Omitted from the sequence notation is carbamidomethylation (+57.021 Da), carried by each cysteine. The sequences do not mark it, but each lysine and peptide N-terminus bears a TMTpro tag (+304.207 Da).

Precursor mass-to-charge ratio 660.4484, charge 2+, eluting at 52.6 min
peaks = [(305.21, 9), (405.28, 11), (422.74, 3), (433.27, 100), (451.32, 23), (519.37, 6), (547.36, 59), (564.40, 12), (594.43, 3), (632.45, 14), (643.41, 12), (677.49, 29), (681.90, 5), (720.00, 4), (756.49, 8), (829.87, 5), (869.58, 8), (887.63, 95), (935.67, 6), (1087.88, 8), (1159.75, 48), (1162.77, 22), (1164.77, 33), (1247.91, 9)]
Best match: AGIPIIK
Match probability: 75%
Lower-ranked matches: AGPIIIK, 15%
The order of two neighbouring residues is in doubt.
Marked peaks (first sequence): 305.21 [cleaved tag], 405.28 [a2+], 433.27 [b2+], 451.32 [y1+], 564.40 [y2+], 643.41 [b4+], 677.49 [y3+], 756.49 [b5+], 869.58 [b6+], 887.63 [y5+]

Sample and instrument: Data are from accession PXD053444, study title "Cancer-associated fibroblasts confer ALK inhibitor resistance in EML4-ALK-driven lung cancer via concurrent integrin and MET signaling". Species sampled: Homo sapiens. Sample details: run type: fraction series; extract: whole proteome (no phospho-enrichment); tmt channels: vehicle (DMSO) or ALK inhibitor (AL1), monoculture or coculture with fibroblasts, 4 replicates each; fraction: 24. Proteins were cut into peptides with trypsin. Measurements were performed with Q Exactive as the instrument.